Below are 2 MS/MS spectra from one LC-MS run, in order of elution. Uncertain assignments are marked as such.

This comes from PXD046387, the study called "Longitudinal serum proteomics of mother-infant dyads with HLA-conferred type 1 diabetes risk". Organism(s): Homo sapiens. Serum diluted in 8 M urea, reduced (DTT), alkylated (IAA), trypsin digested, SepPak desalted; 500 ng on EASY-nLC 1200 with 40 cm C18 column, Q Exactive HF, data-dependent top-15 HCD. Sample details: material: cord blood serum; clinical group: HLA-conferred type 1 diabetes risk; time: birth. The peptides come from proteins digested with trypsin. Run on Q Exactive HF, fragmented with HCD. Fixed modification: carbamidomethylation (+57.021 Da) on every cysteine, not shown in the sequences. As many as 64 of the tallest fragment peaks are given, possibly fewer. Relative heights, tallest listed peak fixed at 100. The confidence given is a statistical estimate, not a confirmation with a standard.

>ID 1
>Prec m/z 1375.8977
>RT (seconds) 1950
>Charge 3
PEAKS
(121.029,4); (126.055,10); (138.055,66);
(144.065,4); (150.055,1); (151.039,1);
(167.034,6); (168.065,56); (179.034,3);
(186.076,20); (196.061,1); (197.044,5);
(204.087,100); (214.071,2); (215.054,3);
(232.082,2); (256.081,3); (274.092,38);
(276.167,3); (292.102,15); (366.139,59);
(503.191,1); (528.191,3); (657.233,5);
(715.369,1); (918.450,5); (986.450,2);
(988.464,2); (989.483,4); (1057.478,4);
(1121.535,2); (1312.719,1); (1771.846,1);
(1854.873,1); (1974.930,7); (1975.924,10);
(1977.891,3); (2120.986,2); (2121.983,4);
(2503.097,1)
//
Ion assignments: 204.087: ox HexNAc | 138.055: ox HexNAc fragment | 366.139: ox HexHexNAc | 168.065: ox HexNAc-2H2O | 186.076: ox HexNAc-H2O | 1975.924: Y1 M+1 | 1974.930: Y1 | 144.065: ox HexNAc fragment | 1057.478: b9 | 528.191: ox Hex2HexNAc | 276.167: y2 | 986.450: b8 | 1771.846: Y0 | 715.369: y6 | 503.191: b4
Candidate sequences:
1) VCQDCPLLAPLNDTR with an N-glycan of about 2353 Da, composition not settled, taking the precursor as the M+1 isotope peak [probable]

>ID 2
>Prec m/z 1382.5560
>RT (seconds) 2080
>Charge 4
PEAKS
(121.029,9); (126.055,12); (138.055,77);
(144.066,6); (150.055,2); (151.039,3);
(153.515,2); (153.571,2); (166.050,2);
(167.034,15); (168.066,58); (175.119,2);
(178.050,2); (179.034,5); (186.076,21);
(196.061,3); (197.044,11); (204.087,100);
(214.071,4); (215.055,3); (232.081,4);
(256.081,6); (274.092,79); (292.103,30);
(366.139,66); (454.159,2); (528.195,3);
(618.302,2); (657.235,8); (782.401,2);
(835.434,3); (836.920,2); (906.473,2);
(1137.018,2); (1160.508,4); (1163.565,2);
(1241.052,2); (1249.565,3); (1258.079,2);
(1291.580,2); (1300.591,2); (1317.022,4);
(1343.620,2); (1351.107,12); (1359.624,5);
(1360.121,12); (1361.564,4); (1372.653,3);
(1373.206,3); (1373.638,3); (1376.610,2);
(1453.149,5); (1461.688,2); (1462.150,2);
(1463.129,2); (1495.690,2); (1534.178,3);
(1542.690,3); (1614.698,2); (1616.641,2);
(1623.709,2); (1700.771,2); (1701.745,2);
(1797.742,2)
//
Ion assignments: nothing assigned
Candidate sequences: unassigned